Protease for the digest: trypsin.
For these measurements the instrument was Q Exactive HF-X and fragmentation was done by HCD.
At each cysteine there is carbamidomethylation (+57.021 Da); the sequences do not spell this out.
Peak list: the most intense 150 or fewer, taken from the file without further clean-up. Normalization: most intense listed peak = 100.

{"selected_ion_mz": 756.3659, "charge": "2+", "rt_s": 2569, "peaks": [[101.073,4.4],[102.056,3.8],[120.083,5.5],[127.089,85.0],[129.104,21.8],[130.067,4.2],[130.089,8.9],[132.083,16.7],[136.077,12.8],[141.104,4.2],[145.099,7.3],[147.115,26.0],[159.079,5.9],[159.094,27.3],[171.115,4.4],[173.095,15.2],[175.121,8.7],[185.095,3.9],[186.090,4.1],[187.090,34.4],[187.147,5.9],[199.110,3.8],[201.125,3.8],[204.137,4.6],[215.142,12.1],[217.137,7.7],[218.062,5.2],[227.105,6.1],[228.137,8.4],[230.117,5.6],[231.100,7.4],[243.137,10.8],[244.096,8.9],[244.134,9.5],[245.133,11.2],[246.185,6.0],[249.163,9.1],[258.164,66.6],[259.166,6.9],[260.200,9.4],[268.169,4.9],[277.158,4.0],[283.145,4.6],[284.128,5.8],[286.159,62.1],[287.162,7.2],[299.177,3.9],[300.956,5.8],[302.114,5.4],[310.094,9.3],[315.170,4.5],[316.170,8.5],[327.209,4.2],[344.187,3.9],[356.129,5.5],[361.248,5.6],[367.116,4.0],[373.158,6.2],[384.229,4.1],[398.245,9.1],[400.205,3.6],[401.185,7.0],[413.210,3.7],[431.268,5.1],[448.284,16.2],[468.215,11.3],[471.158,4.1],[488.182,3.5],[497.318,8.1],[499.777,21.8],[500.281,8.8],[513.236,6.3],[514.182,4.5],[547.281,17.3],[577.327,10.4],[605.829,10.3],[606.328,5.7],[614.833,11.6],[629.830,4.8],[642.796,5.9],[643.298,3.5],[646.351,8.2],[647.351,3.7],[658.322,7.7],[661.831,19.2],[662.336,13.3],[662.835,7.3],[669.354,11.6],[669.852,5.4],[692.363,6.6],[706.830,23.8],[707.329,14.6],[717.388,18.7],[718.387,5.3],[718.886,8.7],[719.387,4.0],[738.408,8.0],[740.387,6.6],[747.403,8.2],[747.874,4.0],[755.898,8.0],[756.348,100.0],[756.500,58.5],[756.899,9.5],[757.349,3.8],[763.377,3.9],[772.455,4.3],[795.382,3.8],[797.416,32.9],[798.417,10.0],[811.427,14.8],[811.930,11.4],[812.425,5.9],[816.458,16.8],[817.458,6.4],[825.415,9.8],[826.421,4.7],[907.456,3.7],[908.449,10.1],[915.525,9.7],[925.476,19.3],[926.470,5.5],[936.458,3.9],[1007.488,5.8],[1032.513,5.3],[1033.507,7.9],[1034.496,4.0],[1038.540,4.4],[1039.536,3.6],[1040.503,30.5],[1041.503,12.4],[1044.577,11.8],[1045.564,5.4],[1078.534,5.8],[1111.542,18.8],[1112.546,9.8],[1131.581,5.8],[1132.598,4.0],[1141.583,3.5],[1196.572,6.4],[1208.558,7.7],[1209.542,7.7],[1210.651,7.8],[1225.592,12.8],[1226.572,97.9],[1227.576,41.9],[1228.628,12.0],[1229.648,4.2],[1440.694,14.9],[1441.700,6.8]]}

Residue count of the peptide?
It contains 13 residues.

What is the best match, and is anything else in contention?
{"VWN(deam)ADQGYESTLK": "very high, 99%"}

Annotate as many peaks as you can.
147.12 (y1); 260.20 (y2); 361.25 (y3); 448.28 (y4); 577.33 (y5); 740.39 (y6); 797.42 (y7); 925.48 (y8); 1040.50 (y9); 1111.54 (y10); 1226.57 (y11); 706.83 (y12 2+); 286.16 (b2); 401.19 (b3); 129.10 (y1-H2O); 130.09 (y1-NH3); 908.45 (y8-NH3); 1208.56 (y11-H2O); 1209.54 (y11-NH3); 258.16 (a2); 373.16 (internal WN(deam)A); 488.18 (internal WN(deam)AD); 101.07 (imm. Q); 102.06 (imm. E); 136.08 (imm. Y); 159.09 (imm. W); 259.17 (a2 M+1); 287.16 (b2 M+1); 707.33 (y12 2+ M+1); 798.42 (y7 M+1); 1041.50 (y9 M+1); 1112.55 (y10 M+1); 1227.58 (y11 M+1)

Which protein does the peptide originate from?
Aldo/keto reductase (CNY62_03035, A0A1D2L5Q5, Brochothrix thermosphacta), residues 78 to 90 (not unique: other genes encoding it, 1).

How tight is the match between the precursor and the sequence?
The calculated m/z is 756.3543, so the error is +15.4 ppm.

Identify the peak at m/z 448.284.
m/z: 448.284 | Ion: y4 | Description: the last 4 residues (STLK), charge 1+

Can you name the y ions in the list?
y1, y2, y3, y4, y5, y6, y7, y8, y9, y10, y11 and y12.